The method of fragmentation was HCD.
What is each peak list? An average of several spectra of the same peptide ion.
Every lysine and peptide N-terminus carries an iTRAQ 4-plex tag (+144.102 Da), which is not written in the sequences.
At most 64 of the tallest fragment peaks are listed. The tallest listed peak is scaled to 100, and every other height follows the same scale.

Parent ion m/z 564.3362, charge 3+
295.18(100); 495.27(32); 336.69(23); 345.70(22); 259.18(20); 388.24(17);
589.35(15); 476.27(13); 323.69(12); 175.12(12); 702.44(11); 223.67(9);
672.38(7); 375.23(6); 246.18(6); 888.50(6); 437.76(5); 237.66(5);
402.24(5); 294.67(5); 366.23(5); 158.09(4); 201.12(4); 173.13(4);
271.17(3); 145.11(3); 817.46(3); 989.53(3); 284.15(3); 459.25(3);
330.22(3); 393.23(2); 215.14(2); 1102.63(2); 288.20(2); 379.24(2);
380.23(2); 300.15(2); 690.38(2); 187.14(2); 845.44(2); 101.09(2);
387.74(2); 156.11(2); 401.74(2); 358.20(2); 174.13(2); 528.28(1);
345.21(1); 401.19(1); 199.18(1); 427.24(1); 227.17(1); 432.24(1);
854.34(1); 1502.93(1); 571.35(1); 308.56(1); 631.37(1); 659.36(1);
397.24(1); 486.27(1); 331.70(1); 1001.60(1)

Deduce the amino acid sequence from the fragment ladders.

The neutral mass is 1689.987 Da for the 3+ precursor at m/z 564.3362.

The y series goes from the C-terminus, and its starting value is water plus a proton (19.018):
y1 175.12: +156.10 = R
y2 288.20: +113.08 = L/I
y3 375.23: +87.03 = S
y4 476.27: +101.04 = T
y6 702.44: +226.17 = a gap consistent with L/I + L/I
y7 817.46: +115.02 = D
y8 888.50: +71.04 = A
Interval from the last y ion to the full peptide (MH+): 802.49 = a gap (residues unknown)

That gives [802.49 Da]AD[226.17 Da]TSLR; these steps do not settle the rest. L = Leu or Ile.

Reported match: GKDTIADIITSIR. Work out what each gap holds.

802.49 = [+144.1021]-GK[+144.1021]DTI (calculated 802.479)
226.17 = II (calculated 226.168)
Total: 1689.987 Da calculated, 1689.987 Da from the precursor.

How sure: 99%
Assignments: 145.11 tag ion; 158.09 y1-NH3; 173.13 int. SI-CO; 174.13 a1; 175.12 y1; 187.14 int. TI-CO; 199.18 int. II-CO; 201.12 int. SI; 215.14 int. TI; 227.17 int. II; 237.66 b2++; 271.17 y2-NH3; 288.20 y2; 295.18 b3++; 300.15 int. IAD; 336.69 b4-H2O++; 345.70 b4++; 358.20 y3-NH3; 375.23 y3; 393.23 b5-H2O++; 401.19 int. DTIA; 402.24 b5++; 437.76 b6++; 459.25 y4-NH3; 476.27 y4; 495.27 b7++; 672.38 b4-H2O; 702.44 y6; 817.46 y7; 888.50 y8; 989.53 b7